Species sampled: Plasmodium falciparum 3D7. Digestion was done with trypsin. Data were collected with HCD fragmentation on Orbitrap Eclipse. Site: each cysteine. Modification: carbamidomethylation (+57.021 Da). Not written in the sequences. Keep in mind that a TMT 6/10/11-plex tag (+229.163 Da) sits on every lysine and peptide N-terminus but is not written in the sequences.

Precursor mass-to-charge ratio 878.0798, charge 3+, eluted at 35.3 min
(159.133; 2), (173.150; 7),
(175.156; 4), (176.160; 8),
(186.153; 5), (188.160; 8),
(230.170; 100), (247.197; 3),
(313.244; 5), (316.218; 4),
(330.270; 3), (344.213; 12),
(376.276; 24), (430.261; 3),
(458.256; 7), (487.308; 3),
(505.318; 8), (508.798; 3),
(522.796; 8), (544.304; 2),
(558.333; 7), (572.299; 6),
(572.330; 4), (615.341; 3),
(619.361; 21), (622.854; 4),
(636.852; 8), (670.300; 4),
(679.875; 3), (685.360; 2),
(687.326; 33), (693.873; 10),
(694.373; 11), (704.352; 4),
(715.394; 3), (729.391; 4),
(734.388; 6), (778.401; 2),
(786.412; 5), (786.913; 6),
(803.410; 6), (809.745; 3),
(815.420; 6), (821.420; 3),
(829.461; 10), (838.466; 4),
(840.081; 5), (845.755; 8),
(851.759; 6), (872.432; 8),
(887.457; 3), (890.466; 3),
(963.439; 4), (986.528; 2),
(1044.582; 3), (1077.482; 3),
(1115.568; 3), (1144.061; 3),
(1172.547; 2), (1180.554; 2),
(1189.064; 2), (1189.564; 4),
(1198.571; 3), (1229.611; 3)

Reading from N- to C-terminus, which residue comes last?
Lysine, symbol K.

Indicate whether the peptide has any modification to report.
Yes. Modification list: phosphorylation on S12.

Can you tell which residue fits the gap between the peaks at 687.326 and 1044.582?
The step is 357.256; lysine (K) with a TMT 6/10/11-plex tag has residue mass 357.258 and matches it.

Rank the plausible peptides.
{"NNNDKVENANCS[Phospho]DNEK": 0.99}

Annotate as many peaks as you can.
{"230.170": "cleaved tag", "316.218": "a1", "344.213": "b1", "376.276": "y1", "430.261": "a2", "458.256": "b2", "487.308": "y2-H2O", "505.318": "y2", "522.796": "b5^2+", "544.304": "a3", "572.299": "b3", "572.330": "b6^2+", "619.361": "y3", "636.852": "b7^2+", "670.300": "b4-NH3", "685.360": "b8-NH3^2+", "687.326": "b4", "693.873": "b8^2+", "694.373": "b8^2+ isotope", "729.391": "b9^2+", "734.388": "y4", "786.412": "b10^2+", "786.913": "b10^2+ isotope", "803.410": "y5-H3PO4", "963.439": "y6-H3PO4", "1044.582": "b5", "1077.482": "y7-H3PO4"}

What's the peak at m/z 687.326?
The peak at m/z 687.326 comes from b4, that is, the first 4 residues (NNND), charge 1+.